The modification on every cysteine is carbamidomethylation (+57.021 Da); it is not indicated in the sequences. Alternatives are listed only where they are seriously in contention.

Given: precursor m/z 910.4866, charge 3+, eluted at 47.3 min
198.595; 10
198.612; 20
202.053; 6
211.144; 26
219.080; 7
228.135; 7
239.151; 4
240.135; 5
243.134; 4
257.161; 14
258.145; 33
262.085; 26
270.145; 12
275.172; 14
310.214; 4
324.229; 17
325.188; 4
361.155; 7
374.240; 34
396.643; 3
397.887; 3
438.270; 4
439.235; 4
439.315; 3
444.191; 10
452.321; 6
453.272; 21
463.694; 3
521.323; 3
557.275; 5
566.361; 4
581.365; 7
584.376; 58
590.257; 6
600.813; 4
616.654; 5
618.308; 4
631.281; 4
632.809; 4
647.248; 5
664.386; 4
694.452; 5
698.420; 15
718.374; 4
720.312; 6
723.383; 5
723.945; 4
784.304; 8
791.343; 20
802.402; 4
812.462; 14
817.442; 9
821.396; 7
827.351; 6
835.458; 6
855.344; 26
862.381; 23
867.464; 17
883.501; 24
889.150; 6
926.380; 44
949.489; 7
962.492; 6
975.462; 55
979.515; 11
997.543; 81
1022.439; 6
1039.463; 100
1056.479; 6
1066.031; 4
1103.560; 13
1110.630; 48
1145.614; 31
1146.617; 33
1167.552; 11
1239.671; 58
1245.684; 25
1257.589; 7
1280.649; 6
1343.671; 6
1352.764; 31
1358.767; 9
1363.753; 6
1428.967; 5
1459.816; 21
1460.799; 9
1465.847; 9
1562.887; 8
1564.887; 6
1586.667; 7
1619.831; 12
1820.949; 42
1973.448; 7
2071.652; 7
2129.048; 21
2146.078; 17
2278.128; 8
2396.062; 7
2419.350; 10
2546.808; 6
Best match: AM(ox)GQENHAAIKPILEINANNPIVQK
Confidence: very high, 99%
Alternative assignments: none close
Formula: C118H197N35O37S; Share of listed intensity explained: 64%; Protein: Chaperone protein HtpG (htpG, A0AAE6M825); Protein positions: 569-593; Measured neutral mass: 2728.438 Da; Order not fixed by the main ion series: A1-M2, G3-N6, P21-I22, Q24-K25
Peak identities:
275.172: y2
374.240: y3
584.376: y5
698.420: y6
812.462: y7
883.501: y8
997.543: y9
1110.630: y10
1239.671: y11
1352.764: y12
1465.847: y13
1562.887: y14
219.080: b2
647.248: b6
784.304: b7
855.344: b8
926.380: b9
463.694: b9^2
1039.463: b10
1167.552: b11
632.809: b12^2
1619.831: b15
2146.078: b20
257.161: y2-H2O
258.145: y2-NH3
720.312: b7-CH4SO
791.343: b8-CH4SO
862.381: b9-CH4SO
975.462: b10-CH4SO
1022.439: b10-NH3
1103.560: b11-CH4SO
2129.048: b20-NH3
827.351: a8
889.150: p-CH4SO^3
211.144: int. PI
228.135: int. IN
243.134: int. LE
310.214: int. PIV
324.229: int. PIL
325.188: int. NPI
438.270: int. PIVQ
452.321: int. IKPI
453.272: int. PILE

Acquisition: The sample: organism: Treponema phagedenis; material: cell pellet. Digestion: trypsin. The experiment used Q Exactive as its mass spectrometer.